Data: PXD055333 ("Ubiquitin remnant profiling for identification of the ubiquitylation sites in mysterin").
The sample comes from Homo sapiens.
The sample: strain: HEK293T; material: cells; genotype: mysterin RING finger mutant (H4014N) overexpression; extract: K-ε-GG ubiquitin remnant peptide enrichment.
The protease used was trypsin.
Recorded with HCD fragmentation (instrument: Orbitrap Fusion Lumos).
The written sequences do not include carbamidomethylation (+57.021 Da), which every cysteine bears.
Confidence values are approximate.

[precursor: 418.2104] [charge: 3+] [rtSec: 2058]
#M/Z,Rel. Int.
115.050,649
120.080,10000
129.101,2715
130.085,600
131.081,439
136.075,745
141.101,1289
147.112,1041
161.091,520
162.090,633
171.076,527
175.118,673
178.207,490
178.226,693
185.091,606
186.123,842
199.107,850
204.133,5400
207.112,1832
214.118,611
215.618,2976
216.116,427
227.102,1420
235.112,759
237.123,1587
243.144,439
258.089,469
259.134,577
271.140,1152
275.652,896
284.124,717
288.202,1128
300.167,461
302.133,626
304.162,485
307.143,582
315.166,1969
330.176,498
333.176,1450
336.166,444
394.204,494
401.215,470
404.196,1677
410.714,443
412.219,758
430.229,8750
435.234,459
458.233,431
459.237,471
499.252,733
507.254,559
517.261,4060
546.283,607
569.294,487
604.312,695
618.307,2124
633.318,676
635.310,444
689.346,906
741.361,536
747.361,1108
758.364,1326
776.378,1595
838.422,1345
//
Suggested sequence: FSK[GG]SATSPEGK (firm, 99%)
PTMs: a diglycine remnant of ubiquitin on K3
Theoretical neutral mass: 1251.6095 Da
Explained intensity: 68%
Species: Homo sapiens
Precursor neutral mass: 1251.609 Da
Order not shown by the fragments: F1-K3
Ions assigned: y1 147.11 | y2 204.13 | y3 333.18 | y4 430.23 | y4 2+ 215.62 | y5 517.26 | y5 2+ 259.13 | y6 618.31 | y7 689.35 | y8 776.38 | b5 635.31 | y1-H2O 129.10 | y1-NH3 130.09 | y2-H2O 186.12 | y3-H2O 315.17 | y4-H2O 412.22 | y5-H2O 499.25 | y7-H2O 2+ 336.17 | y8-H2O 758.36 | b3-H2O 459.24 | a2 207.11 | internal-SP 185.09 | internal-PE-CO 199.11 | internal-PE 227.10 | internal-PEG 284.12 | internal-SK[GG] 330.18 | internal-K[GG]SA 401.22 | imm F 120.08